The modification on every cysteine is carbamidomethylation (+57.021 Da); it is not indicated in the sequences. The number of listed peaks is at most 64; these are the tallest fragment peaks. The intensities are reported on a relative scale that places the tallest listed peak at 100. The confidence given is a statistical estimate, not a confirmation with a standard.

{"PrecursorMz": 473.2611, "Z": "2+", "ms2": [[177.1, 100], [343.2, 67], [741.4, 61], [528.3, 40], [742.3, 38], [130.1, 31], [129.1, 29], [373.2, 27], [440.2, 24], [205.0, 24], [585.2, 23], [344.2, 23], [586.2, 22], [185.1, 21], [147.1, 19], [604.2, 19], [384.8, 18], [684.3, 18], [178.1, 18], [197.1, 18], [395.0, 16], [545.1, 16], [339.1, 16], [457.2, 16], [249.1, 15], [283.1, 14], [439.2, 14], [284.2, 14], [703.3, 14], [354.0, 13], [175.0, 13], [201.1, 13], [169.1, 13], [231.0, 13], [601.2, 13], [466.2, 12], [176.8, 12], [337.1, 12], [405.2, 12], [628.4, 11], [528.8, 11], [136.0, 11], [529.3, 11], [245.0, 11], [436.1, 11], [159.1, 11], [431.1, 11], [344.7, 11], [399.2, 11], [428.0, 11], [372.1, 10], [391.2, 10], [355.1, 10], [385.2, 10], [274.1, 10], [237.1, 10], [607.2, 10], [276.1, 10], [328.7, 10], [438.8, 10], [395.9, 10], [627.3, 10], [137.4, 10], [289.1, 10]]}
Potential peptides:
  GFGGVANPVK (0.99)
Calculated mass: 944.5080 Da | Backbone bonds with an ion: 7 of 9 | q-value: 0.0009 | Protein: RP ribonucleotide reductase-like (Tery_0428, Q119D6) | Location: 77-86 | Protein's organism: Trichodesmium erythraeum | Residues whose order the peaks leave open: G1-F2, P8-V9
Peaks accounted for: 129.1 y1-H2O | 147.1 y1 | 177.1 a2 | 205.0 b2 | 343.2 y3 | 439.2 y4-H2O | 440.2 y4-NH3 | 457.2 y4 | 528.3 y5 | 627.3 y6 | 684.3 y7 | 741.4 y8 | 742.3 y8 13C

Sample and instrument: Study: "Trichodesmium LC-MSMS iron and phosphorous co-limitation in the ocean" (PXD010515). Origin (species): Trichodesmium erythraeum IMS101. The peptides result from digestion with trypsin. Analysis was carried out on Orbitrap Fusion. Fragments were measured at unit resolution, so match them within 0.5 m/z.